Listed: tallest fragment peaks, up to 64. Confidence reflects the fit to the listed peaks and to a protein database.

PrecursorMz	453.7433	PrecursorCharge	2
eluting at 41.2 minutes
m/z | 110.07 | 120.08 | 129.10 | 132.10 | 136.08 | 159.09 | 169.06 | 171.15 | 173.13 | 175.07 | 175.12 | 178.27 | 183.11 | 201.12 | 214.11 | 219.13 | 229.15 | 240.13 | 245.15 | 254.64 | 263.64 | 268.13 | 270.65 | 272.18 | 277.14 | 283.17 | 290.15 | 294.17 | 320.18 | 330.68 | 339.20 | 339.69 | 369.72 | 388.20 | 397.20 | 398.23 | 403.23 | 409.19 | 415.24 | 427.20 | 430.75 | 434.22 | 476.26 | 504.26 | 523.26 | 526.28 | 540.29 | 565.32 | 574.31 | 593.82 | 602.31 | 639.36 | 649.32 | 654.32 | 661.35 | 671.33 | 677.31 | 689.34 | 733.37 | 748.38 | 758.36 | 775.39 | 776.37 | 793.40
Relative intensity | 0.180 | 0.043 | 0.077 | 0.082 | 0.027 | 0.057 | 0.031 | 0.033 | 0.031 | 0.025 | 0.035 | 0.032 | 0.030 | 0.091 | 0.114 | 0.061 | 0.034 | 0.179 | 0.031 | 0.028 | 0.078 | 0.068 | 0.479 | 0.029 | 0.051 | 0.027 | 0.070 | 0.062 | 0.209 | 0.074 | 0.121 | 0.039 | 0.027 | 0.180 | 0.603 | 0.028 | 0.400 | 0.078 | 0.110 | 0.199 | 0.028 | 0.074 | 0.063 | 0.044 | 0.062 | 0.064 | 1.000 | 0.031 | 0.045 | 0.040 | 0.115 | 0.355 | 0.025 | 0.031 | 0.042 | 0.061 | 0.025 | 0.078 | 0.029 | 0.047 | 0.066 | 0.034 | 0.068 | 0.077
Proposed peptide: (-17.03)-QGVVHRDL 0.99
Modified residues: cyclisation to pyroglutamate on the N-terminus
Calculated monoisotopic mass: 905.4719 Da
Precursor error: +0.1 ppm
Bonds covered: 7 of 7
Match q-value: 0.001
Order taken from the database: none
Matched peaks:
110.07 immonium H
132.10 y(1)
169.06 b(2)
240.13 a(3)
268.13 b(3)
270.65 y(4)^2+
294.17 internal HR
320.18 y(5)^2+
330.68 b(6)^2+
369.72 y(6)^2+
388.20 b(7)^2+
398.23 y(7)^2+
403.23 y(3)
409.19 internal HRD
476.26 a(5)
504.26 b(5)
523.26 y(4)-NH3
540.29 y(4)
639.36 y(5)
758.36 b(7)-NH3

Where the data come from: Species sampled: Homo sapiens. Recorded for this sample: clinical group: acute myeloid leukemia; extract: HLA-bound peptides (immunoprecipitation). Was there a digestion step? No, the peptides were measured without protease treatment. Fragmented by HCD.